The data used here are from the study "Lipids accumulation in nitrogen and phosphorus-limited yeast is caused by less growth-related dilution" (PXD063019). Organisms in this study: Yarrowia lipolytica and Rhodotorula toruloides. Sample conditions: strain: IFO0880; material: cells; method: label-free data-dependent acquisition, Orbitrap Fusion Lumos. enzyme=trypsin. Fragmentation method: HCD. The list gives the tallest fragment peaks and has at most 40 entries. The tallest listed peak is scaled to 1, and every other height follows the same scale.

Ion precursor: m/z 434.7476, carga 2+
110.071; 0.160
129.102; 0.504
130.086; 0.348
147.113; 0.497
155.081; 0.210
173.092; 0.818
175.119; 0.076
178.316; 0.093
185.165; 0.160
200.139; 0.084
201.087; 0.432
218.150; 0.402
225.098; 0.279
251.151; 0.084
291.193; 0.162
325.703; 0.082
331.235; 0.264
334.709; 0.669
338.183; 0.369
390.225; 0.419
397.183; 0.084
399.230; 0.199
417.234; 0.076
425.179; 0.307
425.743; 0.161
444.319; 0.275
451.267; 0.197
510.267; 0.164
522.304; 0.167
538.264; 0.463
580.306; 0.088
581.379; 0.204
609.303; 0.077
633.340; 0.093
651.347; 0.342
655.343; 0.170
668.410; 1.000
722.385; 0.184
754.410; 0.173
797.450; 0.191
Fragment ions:
ion	m/z
y1 +K	147.113
y2 +A	218.150
y3 +I	331.235
y4 +I	444.319
y5 +H	581.379
y5^2+	291.193
y6 +S	668.410
y6^2+	334.709
y7 +E	797.450
y7^2+	399.230
b2 +AE	201.087
b4 +SH	425.179
b5 +I	538.264
b6 +I	651.347
b7 +A	722.385
y1-H2O	129.102
y1-NH3	130.086
y2-H2O	200.139
y6-H2O^2+	325.703
y7-H2O^2+	390.225
b6-H2O	633.340
a2	173.092
a4	397.183
a5	510.267
precursor-H2O^2+	425.743
internal SH	225.098
internal HI	251.151
internal SHI	338.183
internal SHII	451.267
immonium H	110.071
Sequence: AESHIIAK
Reliability: almost certain, 99%
Elemental formula: C38H65N11O12; Intensity explained: 88%; Bonds covered: 7 of 7; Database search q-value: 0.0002; Order not shown by the fragments: none